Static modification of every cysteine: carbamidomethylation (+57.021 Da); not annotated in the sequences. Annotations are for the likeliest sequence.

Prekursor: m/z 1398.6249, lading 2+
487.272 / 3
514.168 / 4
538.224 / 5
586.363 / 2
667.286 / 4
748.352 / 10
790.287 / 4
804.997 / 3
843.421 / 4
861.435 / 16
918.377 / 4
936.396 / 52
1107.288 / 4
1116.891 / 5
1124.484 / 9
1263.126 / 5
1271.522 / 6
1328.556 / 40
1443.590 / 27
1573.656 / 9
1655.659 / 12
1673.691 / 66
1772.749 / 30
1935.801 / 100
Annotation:
667.286 → y5
936.396 → y8
1124.484 → y10
1271.522 → y11
1328.556 → y12
1443.590 → y13
1673.691 → y15
1772.749 → y16
1935.801 → y17
538.224 → b5
748.352 → b7
861.435 → b8
918.377 → y8-H2O
1655.659 → y15-H2O
843.421 → b8-H2O
586.363 → int PLIYV
Top candidate: TTYGDPLIYVTEN[Deamidated]GFSTPGDEDFEK (0.90)
Molecular formula: C125H178N26O47 | Calculated monoisotopic mass: 2795.2338 Da | Share of listed intensity explained: 91% | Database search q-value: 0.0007 | Precursor neutral mass: 2795.235 Da | Residues whose order the peaks leave open: T1-D5, P6-L7, T11-E12, S16-T17, P18-D20, E21-K25

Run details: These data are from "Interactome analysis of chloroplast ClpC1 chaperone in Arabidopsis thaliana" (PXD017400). Biological source: Arabidopsis thaliana. Sample details: material: rosette leaf, StrepTactin affinity eluate. The protease here was trypsin. The data come from Q Exactive.